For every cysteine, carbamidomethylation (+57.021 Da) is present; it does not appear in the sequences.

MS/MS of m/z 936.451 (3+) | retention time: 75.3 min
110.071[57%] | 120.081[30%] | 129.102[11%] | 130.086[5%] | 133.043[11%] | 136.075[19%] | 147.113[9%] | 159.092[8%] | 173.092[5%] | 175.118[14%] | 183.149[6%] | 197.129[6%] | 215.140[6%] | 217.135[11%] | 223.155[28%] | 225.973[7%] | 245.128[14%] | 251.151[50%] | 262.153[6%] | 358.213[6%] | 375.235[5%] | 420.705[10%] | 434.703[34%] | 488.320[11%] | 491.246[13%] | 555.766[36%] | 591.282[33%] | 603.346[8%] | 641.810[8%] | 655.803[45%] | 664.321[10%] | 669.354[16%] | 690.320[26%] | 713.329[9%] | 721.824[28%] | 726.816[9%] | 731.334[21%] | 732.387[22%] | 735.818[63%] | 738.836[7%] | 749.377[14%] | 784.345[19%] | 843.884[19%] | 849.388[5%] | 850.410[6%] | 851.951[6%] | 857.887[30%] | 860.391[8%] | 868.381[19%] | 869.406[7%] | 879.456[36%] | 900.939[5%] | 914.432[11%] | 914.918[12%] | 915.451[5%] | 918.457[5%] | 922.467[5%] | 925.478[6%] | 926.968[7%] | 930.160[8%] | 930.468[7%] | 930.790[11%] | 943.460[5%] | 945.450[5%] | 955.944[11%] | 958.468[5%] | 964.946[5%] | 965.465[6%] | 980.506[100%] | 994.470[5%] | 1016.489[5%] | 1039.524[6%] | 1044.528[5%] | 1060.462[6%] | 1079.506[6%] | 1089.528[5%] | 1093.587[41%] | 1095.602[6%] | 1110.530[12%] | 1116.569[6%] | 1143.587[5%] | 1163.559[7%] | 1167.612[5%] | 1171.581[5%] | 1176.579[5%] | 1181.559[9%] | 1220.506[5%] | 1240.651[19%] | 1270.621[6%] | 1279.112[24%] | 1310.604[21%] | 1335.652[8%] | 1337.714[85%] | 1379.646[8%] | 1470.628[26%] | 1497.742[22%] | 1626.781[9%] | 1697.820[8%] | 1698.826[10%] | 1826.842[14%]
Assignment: HLSEYTHIEAECPFITFEDLLSR
Posterior probability: 99%
Lower-ranked matches: -
Modified residues: only the fixed ones | Formula: C126H187N31O40S | Share of listed intensity explained: 75% | Bond coverage: 20 of 22 | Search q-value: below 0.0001 | Neutral mass: 2806.331 Da | Order not fixed by the main ion series: S3-Y5
What each peak is:
ion	m/z
immonium H	110.071
immonium F	120.081
immonium C(cam)	133.043
immonium Y	136.075
y1	175.118
int(IT-H2O)	197.129
int(IT)	215.140
a2	223.155
y2-NH3	245.128
b2	251.151
y2	262.153
y3-NH3	358.213
y3	375.235
b7 2+	434.703
y4	488.320
b8 2+	491.246
b9 2+	555.766
b10 2+	591.282
y5	603.346
b11 2+	655.803
y11 2+	669.354
b6-H2O	713.329
b12-H2O 2+	726.816
b6	731.334
y6	732.387
b12 2+	735.818
y12 2+	749.377
b13 2+	784.345
b14 2+	857.887
b7	868.381
y7	879.456
b15 2+	914.432
b16-H2O 2+	955.944
b16 2+	964.946
y8	980.506
y18 2+	1089.528
y9	1093.587
b9	1110.530
b10-H2O	1163.559
b10	1181.559
y10	1240.651
y21 2+	1279.112
b11	1310.604
y22 2+	1335.652
y11	1337.714
b12	1470.628
y12	1497.742
y13	1626.781
y14	1697.820
y14 isotope	1698.826
y15	1826.842

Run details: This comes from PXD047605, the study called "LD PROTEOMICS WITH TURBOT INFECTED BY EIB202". The sample comes from Scophthalmus maximus. Conditions of this sample: material: liver lipid droplets; time: 48 hours post-injection; treatment: PBS injection (control). Proteolysis was carried out with trypsin. Peptides were fragmented with HCD and the spectra were recorded on Q Exactive HF.